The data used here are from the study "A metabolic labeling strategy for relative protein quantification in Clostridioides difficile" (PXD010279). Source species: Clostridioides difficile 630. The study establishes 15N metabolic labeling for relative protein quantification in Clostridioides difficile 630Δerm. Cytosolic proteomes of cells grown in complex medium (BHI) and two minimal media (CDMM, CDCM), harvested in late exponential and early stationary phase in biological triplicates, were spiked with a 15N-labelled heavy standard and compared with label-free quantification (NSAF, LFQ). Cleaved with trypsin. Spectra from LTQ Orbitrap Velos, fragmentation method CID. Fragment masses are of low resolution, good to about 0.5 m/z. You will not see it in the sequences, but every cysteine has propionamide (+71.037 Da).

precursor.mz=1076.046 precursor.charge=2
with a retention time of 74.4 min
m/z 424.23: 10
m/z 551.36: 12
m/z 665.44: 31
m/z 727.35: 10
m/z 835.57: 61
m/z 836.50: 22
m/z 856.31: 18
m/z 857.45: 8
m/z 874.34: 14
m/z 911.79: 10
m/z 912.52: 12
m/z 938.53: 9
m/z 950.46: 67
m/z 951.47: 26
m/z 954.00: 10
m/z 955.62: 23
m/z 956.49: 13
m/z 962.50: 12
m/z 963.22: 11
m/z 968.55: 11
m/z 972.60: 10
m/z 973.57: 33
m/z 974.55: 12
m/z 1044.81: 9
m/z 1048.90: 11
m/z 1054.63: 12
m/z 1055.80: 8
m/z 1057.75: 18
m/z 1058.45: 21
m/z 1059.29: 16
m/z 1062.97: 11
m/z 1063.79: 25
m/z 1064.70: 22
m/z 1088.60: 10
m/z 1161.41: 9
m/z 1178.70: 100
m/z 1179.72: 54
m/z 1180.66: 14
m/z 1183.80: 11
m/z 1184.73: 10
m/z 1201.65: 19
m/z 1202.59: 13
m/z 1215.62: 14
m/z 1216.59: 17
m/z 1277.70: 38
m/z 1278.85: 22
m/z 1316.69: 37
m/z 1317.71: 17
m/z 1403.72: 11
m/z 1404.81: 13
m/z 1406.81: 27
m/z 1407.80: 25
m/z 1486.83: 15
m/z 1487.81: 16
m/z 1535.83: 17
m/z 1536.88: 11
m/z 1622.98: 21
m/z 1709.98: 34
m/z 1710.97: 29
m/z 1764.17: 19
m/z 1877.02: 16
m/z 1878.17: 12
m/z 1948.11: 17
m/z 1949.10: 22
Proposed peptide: NITISSEEVDLDGLNYLAGK
Conf.: secure
Modified residues: none | Matched intensity: 70% | Cleavages seen: 14 of 19 | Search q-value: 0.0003 | Source protein: Glucose-6-phosphate isomerase (pgi, Q180C9) | Position in protein: 337-356 | Order taken from the database: N1-I2, T3-I4, G13-L14, Y16-L17, G19-K20
What each peak is: 551.36 (y5), 665.44 (y6), 835.57 (y8), 836.50 (y8 iso1), 950.46 (y9), 951.47 (y9 iso1), 955.62 (b9-H2O), 962.50 (y18 2+), 973.57 (b9), 974.55 (b9 iso1), 1063.79 (y10), 1088.60 (b10), 1178.70 (y11), 1179.72 (y11 iso1), 1201.65 (b11), 1202.59 (b11 iso1), 1277.70 (y12), 1278.85 (y12 iso1), 1316.69 (b12), 1317.71 (b12 iso1), 1406.81 (y13), 1407.80 (y13 iso1), 1486.83 (b14), 1487.81 (b14 iso1), 1535.83 (y14), 1536.88 (y14 iso1), 1622.98 (y15), 1709.98 (y16), 1710.97 (y16 iso1), 1877.02 (b17), 1878.17 (b17 iso1), 1948.11 (b18), 1949.10 (b18 iso1)